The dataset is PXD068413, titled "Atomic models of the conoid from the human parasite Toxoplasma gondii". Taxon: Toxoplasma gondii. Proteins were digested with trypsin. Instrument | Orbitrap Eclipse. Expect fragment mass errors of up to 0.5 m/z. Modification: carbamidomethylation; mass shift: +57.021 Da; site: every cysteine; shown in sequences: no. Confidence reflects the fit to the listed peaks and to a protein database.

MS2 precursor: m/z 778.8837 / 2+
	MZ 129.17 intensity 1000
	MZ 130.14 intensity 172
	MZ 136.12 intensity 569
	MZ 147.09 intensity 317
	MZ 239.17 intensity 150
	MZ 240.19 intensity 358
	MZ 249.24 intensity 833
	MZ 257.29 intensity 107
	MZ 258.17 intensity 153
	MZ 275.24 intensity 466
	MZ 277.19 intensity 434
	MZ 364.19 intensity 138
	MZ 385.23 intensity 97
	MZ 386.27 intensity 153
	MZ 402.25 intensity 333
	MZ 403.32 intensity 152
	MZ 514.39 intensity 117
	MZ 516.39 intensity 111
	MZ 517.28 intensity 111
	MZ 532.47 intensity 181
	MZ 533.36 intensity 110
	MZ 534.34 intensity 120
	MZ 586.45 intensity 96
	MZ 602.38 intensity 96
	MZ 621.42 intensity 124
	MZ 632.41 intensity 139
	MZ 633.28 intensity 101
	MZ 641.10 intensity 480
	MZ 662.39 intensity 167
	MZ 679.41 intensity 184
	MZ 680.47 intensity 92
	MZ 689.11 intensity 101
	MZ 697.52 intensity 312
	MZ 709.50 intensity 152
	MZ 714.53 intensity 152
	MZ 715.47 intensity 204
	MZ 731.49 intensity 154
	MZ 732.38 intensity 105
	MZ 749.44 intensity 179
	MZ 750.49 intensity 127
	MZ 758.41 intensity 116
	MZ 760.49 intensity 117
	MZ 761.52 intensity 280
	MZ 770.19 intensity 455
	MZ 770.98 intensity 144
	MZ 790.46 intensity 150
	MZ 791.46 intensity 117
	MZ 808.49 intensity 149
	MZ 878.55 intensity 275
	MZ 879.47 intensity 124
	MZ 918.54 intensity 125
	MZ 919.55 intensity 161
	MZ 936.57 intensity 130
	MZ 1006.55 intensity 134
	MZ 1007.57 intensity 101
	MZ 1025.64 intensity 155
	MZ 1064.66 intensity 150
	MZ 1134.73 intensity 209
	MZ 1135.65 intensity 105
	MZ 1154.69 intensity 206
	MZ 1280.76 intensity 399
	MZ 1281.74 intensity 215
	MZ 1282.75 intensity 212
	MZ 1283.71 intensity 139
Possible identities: {"YLSEKQEFEQKQ": 0.99}
Chemical formula: C69H105N17O24; Mass error: +0.6 ppm; Explained intensity: 62%; Bond coverage: 11 of 11; Protein: HMG (High mobility group) box domain-containing protein (TGME49_263720, S8F8C3); Protein positions: 134-145; Organism: Toxoplasma gondii; Order taken from the database: none
Matched peaks: 129.17 = y1-H2O+, 147.09 = y1+, 249.24 = a2+, 257.29 = y2-H2O+, 258.17 = y2-NH3+, 275.24 = y2+, 277.19 = b2+, 364.19 = b3+, 385.23 = y3-H2O+, 386.27 = y3-NH3+, 514.39 = y4-H2O+, 532.47 = y4+, 621.42 = b5+, 641.10 = y10++, 662.39 = y5-NH3+, 679.41 = y5+, 680.47 = y5+ isotope, 697.52 = y11++, 731.49 = b6-H2O+, 749.44 = b6+, 770.19 = precursor-H2O++, 790.46 = y6-H2O+, 808.49 = y6+, 878.55 = b7+, 879.47 = b7+ isotope, 918.54 = y7-H2O+, 919.55 = y7-NH3+, 936.57 = y7+, 1025.64 = b8+, 1064.66 = y8+, 1154.69 = b9+, 1280.76 = y10+, 1281.74 = y10+ isotope